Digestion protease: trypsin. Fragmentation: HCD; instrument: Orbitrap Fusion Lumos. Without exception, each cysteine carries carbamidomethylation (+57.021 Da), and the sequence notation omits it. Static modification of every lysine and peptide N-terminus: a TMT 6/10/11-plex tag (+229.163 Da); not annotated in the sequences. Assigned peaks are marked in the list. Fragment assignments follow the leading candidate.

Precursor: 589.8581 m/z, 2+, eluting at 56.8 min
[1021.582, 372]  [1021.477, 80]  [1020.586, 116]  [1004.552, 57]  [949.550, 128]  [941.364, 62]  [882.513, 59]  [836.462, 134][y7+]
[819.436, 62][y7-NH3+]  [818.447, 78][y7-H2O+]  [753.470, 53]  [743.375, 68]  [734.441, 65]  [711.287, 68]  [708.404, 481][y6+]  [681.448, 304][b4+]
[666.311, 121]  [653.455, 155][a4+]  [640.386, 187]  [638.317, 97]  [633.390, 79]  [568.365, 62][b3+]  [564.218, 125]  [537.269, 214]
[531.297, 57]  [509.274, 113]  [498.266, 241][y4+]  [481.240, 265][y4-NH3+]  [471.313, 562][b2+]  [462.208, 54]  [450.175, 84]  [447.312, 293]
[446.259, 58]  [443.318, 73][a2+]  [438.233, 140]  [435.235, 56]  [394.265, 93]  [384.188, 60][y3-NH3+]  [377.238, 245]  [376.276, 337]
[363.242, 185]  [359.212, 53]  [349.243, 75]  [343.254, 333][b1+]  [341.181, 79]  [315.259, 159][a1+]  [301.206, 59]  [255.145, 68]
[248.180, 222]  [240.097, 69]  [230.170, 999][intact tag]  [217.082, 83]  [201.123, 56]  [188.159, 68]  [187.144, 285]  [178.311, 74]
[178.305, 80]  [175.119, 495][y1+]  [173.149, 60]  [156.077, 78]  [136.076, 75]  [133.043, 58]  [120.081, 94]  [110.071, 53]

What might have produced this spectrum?
#1 LQPLPPER | 0.95

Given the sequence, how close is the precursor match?
The m/z calculates to 589.8584, so the error is -0.5 ppm.

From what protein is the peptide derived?
Protein transport protein Sec31B (Sec31b, Q3TZ89), residues 1038 to 1045 (not unique: other genes encoding it, 1).